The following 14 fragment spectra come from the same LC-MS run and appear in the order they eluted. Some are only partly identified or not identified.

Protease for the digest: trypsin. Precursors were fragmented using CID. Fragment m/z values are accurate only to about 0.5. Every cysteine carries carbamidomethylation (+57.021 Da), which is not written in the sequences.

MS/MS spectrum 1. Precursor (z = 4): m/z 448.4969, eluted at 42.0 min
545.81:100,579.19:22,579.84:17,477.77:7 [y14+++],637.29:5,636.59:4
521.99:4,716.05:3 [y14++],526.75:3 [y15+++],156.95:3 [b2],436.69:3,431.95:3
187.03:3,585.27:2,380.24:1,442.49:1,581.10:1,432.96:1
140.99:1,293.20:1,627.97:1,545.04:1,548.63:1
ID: GVGFGLVDSEKDAAVAKK (prob. 90%)
Elemental formula: C79H131N21O26; Calculated monoisotopic mass: 1789.9574 Da; Explained intensity: 9%; Backbone bonds with an ion: 3 of 17

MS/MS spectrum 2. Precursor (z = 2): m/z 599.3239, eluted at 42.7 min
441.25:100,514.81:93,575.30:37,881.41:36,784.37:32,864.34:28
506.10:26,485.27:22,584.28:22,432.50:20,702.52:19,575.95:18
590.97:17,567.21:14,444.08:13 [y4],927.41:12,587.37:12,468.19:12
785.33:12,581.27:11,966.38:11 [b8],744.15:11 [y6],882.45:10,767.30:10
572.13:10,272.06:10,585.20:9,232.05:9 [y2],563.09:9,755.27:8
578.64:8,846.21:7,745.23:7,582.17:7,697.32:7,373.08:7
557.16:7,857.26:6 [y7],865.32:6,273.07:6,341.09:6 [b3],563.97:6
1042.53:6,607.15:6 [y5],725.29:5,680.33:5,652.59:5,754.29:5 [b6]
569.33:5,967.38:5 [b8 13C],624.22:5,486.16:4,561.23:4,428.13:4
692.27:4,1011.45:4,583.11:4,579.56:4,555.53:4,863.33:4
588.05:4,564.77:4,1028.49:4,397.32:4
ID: NLLLHYPDGR (prob. 90%)
Elemental formula: C54H84N16O15; Calculated monoisotopic mass: 1196.6302 Da; Explained intensity: 9%; Backbone bonds with an ion: 5 of 9

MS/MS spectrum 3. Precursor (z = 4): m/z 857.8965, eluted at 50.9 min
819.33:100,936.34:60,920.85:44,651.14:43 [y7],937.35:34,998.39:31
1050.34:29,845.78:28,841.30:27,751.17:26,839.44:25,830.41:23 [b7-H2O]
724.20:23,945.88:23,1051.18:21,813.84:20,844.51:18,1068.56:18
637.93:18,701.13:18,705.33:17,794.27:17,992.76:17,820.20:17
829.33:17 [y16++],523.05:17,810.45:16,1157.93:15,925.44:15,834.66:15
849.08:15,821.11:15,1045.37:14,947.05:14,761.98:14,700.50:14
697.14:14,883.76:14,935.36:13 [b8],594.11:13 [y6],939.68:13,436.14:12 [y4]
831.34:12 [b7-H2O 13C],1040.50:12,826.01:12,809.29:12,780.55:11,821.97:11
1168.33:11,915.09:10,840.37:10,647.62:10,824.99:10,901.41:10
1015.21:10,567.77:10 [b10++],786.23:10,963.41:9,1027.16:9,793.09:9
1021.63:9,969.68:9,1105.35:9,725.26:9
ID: RQESEAFSQASATSYQQQASQTYSLGASSSSR (prob. 90%)
Elemental formula: C140H218N44O57; Calculated monoisotopic mass: 3427.5512 Da; Explained intensity: 12%; Backbone bonds with an ion: 6 of 31

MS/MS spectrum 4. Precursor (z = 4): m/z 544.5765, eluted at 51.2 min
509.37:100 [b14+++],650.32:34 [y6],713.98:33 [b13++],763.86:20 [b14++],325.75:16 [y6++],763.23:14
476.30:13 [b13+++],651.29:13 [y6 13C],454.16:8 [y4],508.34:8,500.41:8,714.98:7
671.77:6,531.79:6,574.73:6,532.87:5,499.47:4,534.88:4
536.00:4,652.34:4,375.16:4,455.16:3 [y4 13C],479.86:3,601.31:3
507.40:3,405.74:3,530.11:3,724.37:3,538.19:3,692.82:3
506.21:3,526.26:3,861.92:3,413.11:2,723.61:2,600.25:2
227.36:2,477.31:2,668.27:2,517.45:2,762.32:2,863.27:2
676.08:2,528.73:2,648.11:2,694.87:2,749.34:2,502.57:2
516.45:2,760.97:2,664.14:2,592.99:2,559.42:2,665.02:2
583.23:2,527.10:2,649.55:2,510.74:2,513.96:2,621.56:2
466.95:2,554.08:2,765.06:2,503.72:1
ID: VPEPPKKPVPEEVVPVPIPK (prob. 99%)
Elemental formula: C104H171N23O27; Calculated monoisotopic mass: 2174.2715 Da; Explained intensity: 59%; Backbone bonds with an ion: 3 of 19

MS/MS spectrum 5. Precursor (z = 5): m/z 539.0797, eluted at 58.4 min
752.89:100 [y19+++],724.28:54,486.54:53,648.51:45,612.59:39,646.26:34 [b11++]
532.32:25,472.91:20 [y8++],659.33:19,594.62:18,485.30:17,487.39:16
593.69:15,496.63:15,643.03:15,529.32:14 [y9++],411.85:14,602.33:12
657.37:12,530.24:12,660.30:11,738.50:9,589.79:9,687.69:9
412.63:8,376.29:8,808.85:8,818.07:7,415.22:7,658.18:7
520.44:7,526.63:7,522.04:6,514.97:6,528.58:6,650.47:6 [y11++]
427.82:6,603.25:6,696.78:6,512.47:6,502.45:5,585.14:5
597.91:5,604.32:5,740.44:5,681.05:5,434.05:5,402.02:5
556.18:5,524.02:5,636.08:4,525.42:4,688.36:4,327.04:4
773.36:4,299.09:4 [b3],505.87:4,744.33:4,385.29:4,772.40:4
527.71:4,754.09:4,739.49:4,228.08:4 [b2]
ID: NLAHQHQSMFPTLEIDVEGQLKR (prob. 90%)
Elemental formula: C117H187N35O36S; Calculated monoisotopic mass: 2690.3599 Da; Explained intensity: 23%; Backbone bonds with an ion: 7 of 22

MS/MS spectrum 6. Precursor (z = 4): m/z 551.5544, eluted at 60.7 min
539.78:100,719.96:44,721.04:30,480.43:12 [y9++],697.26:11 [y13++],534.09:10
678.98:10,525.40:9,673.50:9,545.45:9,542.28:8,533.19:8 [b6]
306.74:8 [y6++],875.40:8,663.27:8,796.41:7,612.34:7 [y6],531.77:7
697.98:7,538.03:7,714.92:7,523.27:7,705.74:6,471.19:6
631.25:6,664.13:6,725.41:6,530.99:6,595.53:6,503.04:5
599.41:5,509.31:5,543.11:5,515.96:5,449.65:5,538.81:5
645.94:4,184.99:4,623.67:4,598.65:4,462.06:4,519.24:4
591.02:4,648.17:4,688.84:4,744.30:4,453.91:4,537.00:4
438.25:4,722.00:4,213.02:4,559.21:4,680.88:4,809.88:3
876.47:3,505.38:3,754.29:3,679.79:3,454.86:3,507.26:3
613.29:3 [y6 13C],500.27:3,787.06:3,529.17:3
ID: APPPVAYNPIHSPSYPLAAIK (prob. 90%)
Elemental formula: C105H159N25O27; Calculated monoisotopic mass: 2202.1837 Da; Explained intensity: 10%; Backbone bonds with an ion: 4 of 20

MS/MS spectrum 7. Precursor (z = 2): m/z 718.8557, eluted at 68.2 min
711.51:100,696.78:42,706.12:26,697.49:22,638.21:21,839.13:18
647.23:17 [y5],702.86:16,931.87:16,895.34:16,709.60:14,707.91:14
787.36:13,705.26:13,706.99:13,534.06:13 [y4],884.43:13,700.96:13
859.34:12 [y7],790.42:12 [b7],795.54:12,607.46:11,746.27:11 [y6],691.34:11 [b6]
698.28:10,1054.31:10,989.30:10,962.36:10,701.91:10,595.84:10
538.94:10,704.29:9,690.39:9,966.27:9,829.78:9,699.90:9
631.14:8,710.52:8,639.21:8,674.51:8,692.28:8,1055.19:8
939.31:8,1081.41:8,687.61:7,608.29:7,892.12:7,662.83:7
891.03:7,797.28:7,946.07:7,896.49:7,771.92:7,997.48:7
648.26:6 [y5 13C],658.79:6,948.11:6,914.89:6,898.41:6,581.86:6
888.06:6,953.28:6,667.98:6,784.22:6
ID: LSMDMLVLEEEK (prob. 90%)
Elemental formula: C61H105N13O22S2; Calculated monoisotopic mass: 1435.6939 Da; Explained intensity: 10%; Backbone bonds with an ion: 4 of 11

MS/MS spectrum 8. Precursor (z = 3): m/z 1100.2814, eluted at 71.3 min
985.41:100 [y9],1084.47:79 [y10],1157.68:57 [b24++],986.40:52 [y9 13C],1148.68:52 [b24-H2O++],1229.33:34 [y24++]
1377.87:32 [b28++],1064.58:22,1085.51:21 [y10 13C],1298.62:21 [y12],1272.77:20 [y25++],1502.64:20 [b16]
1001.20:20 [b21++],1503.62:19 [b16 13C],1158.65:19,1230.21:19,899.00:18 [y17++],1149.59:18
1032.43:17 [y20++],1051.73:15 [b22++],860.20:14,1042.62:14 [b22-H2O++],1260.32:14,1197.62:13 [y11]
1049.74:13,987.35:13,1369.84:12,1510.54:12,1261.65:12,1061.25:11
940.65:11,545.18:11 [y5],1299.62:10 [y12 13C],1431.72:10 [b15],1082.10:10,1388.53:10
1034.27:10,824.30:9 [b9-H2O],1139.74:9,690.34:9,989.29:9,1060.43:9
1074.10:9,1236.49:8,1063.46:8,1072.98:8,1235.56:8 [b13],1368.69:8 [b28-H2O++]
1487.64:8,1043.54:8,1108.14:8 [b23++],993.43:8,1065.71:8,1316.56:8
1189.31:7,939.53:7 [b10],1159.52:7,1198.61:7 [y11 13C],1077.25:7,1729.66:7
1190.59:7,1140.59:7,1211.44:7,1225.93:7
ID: SVPAVTSLSPPKAPVAPSNEATIVPTEIPTSLK (prob. 90%)
Elemental formula: C148H248N36O48; Calculated monoisotopic mass: 3297.8072 Da; Explained intensity: 64%; Backbone bonds with an ion: 11 of 32

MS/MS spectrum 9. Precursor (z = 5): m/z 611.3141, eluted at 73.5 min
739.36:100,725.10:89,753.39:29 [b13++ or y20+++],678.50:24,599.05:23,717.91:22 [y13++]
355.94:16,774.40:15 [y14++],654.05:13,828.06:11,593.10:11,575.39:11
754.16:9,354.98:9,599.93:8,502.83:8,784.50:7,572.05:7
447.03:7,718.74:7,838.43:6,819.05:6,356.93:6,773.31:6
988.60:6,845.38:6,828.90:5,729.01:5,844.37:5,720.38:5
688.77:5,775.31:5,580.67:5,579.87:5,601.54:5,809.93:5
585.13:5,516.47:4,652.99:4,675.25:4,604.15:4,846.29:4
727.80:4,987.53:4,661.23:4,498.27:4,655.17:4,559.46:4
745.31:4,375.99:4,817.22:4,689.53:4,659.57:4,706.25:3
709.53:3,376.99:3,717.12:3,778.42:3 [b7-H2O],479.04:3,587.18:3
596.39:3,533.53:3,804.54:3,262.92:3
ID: VGWARPELRPDVELGADDLAYVFNGHR (prob. 90%)
Elemental formula: C137H206N40O40; Calculated monoisotopic mass: 3051.5315 Da; Explained intensity: 11%; Backbone bonds with an ion: 2 of 26

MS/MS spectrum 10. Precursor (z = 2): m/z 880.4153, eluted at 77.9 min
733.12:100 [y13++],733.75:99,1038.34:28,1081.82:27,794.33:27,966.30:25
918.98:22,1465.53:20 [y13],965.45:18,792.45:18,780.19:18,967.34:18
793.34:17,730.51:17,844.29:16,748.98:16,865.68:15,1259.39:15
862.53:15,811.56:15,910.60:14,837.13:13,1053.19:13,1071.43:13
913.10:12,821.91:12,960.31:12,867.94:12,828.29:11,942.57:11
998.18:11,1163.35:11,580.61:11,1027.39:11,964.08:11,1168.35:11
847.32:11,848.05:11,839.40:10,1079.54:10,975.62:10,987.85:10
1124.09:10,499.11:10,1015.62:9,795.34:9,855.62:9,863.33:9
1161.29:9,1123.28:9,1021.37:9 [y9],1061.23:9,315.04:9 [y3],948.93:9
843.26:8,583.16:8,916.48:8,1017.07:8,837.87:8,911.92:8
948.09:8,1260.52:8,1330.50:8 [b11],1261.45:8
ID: FFPEAFDYAELDPAK (prob. 90%)
Elemental formula: C85H114N16O25; Calculated monoisotopic mass: 1758.8141 Da; Explained intensity: 15%; Backbone bonds with an ion: 4 of 14

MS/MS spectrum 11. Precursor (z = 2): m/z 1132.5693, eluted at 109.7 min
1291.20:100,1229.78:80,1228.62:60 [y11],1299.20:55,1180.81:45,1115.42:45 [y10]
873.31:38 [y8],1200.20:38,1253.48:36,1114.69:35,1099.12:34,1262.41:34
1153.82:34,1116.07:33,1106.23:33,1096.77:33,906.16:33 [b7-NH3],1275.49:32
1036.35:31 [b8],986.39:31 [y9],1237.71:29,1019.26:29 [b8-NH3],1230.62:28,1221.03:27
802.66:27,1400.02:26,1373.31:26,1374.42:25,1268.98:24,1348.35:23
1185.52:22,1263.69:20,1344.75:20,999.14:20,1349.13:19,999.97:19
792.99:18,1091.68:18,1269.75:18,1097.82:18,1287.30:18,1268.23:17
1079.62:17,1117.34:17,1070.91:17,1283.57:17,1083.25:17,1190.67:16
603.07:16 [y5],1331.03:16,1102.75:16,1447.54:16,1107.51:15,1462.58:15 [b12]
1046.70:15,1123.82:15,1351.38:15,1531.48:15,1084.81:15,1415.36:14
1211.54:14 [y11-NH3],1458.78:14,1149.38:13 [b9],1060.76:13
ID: QFEM[Oxidation]EELILELAAQVLEDK (prob. 90%)
Elemental formula: C100H162N22O35S; Calculated monoisotopic mass: 2263.1294 Da; Explained intensity: 19%; Backbone bonds with an ion: 6 of 18

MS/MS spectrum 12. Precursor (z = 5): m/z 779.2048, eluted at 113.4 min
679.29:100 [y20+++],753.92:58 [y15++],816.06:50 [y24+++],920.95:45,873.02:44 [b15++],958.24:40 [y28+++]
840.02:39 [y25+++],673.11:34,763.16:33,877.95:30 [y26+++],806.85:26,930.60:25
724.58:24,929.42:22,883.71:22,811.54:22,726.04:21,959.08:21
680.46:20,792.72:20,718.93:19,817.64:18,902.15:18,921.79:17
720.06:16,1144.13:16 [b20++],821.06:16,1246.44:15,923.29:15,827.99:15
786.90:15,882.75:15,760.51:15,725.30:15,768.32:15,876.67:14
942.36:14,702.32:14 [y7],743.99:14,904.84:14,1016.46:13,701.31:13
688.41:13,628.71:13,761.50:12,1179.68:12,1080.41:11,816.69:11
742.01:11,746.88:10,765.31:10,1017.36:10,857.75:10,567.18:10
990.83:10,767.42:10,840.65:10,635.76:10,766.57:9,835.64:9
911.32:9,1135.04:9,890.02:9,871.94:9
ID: QFEMEELILELAAQVLEDKGVGFGLVDSEKDAAVAK (prob. 90%)
Elemental formula: C173H279N41O58S; Calculated monoisotopic mass: 3890.9863 Da; Explained intensity: 31%; Backbone bonds with an ion: 9 of 35

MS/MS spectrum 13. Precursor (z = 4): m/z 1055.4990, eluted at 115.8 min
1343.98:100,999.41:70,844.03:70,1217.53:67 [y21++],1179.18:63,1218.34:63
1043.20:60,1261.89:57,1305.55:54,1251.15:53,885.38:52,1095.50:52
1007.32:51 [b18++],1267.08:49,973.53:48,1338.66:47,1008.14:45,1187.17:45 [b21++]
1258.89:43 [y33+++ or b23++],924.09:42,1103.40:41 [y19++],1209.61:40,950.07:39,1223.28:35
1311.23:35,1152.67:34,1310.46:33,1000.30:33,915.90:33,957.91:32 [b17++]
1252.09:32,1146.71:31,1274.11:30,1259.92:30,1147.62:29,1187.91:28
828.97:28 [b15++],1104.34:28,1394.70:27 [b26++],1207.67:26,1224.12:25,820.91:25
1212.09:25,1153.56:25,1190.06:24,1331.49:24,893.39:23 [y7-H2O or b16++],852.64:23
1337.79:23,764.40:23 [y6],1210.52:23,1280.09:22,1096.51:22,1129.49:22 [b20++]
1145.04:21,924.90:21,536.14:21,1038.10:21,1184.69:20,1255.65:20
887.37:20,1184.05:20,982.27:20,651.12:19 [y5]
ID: M[Oxidation]LGQTPTKEELDAIIEEVDEDGSGTIDFEEFLVM[Oxidation]MVR (prob. 45%); else M[Oxidation]LGQTPTKEELDAIIEEVDEDGSGTIDFEEFLVMM[Oxidation]VR (prob. 40%)
Positional isomers that this scan does not fully resolve.

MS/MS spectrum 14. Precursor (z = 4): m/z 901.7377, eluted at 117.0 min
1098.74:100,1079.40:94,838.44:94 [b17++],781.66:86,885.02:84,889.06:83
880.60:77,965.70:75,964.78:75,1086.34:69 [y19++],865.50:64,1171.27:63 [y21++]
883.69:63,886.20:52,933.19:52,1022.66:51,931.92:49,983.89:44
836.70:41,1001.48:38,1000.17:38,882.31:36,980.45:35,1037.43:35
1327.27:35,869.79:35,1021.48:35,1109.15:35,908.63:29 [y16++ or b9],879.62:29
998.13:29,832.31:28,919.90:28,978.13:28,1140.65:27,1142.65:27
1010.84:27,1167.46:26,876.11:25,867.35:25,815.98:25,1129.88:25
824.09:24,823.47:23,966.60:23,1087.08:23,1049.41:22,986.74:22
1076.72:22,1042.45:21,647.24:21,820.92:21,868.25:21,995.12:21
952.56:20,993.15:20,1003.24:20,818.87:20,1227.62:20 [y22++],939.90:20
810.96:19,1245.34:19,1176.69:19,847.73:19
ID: NDLAHGVNSGQGLGIEIIGTLQLVLCVLATTDRR (prob. 90%)
Elemental formula: C154H263N47O50S; Calculated monoisotopic mass: 3602.9203 Da; Explained intensity: 11%; Backbone bonds with an ion: 4 of 33